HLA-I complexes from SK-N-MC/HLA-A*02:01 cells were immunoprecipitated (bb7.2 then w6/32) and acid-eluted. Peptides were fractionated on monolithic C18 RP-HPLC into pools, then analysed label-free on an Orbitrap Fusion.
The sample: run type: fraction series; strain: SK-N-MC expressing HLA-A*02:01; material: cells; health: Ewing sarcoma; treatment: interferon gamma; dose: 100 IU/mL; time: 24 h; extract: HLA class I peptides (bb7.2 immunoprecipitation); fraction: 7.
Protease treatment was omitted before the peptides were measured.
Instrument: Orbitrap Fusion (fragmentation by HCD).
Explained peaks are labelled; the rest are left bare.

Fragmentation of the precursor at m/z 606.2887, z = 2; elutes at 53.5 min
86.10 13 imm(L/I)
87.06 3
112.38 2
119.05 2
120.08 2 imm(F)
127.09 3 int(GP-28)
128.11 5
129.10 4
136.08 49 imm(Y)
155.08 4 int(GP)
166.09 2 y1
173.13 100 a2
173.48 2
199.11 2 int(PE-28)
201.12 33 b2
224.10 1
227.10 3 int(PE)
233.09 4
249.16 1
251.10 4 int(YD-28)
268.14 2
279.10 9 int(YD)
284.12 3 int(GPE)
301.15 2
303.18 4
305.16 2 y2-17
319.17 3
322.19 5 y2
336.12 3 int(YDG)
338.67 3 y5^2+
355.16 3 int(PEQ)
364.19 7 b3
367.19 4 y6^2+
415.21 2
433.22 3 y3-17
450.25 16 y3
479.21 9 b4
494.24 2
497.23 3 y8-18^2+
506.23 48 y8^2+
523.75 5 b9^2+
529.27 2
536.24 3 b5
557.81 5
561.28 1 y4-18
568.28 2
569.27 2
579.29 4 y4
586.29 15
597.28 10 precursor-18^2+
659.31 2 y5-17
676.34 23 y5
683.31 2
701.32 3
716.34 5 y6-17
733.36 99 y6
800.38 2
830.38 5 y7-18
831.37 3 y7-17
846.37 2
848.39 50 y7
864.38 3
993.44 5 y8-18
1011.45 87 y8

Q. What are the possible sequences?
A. SIYDGPEQRF, 99%

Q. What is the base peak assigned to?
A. That's a2 at m/z 173.13, in other words the first 2 residues (SI), charge 1+, minus CO.

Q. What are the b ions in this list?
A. b2, b3, b4, b5 and b9.

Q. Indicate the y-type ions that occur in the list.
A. y1, y2, y3, y4, y5, y6, y7 and y8.